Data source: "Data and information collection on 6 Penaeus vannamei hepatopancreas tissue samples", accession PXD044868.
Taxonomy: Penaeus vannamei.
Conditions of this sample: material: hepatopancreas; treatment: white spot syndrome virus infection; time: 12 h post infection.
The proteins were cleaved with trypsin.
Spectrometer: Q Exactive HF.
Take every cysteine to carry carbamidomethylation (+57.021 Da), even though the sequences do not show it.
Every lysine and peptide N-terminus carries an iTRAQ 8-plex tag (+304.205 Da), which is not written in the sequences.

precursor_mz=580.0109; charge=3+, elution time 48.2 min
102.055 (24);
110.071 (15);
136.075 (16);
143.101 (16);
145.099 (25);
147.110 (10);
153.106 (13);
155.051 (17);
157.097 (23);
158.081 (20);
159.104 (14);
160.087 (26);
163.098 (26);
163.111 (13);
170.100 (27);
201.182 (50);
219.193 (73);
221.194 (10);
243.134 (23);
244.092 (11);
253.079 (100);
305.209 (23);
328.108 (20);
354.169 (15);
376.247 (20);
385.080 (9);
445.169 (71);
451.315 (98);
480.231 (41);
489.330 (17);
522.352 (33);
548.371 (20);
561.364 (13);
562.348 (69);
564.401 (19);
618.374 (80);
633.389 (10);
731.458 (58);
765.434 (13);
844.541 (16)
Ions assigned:
451.32  y1 +K
522.35  y2 +A
765.43  y4 +DQ
376.25  b1 +A
489.33  b2 +L
618.37  b3 +E
731.46  b4 +I
844.54  b5 +L
633.39  y3-NH3
102.06  imm(E)
305.21  cleaved tag
Call: ALEILEDQAK, 99%
Modifications: only the fixed ones; Calculated mass: 1737.0134 Da; Share of listed intensity explained: 33%; Backbone bonds with an ion: 8 of 9; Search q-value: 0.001; Protein match: CHK kinase-like domain-containing protein (C7M84_014207, A0A423SU58); Residues: 230-239; Protein's organism: Penaeus vannamei; Observed mass: 1737.011 Da